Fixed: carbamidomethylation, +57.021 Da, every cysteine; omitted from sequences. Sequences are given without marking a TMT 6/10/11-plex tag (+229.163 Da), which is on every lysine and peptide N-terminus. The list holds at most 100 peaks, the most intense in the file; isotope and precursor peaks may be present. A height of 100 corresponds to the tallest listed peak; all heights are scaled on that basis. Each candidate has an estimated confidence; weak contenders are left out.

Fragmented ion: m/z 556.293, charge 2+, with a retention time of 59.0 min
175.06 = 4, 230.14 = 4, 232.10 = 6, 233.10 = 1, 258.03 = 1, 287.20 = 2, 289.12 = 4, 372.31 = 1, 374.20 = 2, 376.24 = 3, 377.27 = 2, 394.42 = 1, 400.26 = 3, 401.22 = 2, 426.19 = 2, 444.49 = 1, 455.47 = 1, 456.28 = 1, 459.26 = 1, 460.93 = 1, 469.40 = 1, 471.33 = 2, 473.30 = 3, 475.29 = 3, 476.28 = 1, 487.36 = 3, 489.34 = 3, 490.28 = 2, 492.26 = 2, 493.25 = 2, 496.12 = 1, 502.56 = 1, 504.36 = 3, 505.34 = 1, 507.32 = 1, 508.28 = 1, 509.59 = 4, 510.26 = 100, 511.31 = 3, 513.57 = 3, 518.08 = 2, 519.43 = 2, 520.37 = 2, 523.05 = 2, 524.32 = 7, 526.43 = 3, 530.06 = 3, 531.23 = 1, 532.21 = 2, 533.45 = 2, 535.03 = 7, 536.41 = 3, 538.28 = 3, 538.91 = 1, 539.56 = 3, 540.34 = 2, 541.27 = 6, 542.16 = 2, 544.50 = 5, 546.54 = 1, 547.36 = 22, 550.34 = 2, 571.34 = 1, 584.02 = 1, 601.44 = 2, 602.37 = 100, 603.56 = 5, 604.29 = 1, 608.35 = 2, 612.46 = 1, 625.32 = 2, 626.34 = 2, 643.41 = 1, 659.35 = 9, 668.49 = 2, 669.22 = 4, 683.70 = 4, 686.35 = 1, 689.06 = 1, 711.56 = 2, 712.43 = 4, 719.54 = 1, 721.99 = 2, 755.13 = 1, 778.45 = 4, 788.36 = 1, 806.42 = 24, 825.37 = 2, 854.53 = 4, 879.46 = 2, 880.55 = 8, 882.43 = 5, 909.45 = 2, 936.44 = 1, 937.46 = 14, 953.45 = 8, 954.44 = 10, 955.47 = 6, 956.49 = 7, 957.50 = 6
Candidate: GSLDGFMR (very strong, 99%)
Modifications: only the fixed ones
Molecular formula: C45[13C]4H79N12[15N]O14S
Calculated mass: 1110.5695 Da
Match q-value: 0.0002
Taxon: Homo sapiens
Annotated peaks: 175.06: y1 | 510.26: y4 | 625.32: y5 | 825.37: y7 | 487.36: b3 | 602.37: b4 | 659.35: b5 | 806.42: b6 | 937.46: b7 | 289.12: y2-17 | 493.25: y4-17 | 778.45: a6 | 909.45: a7 | 547.36: parent-18^2 | 511.31: y4 13C | 603.56: b4 13C

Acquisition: The sample under study is from Homo sapiens. The sample: run type: fraction series; strain: Jurkat; material: cells; health: T-cell acute lymphoblastic leukemia cell line; time: 4 hours; tmt channels: vehicle (DMSO) x3, ALV1 1 µM, ALV2 1 µM; fraction: 3. Proteins were digested with trypsin. Spectra were recorded on Orbitrap Fusion Lumos using CID fragmentation. Fragment masses are of low resolution, good to about 0.5 m/z.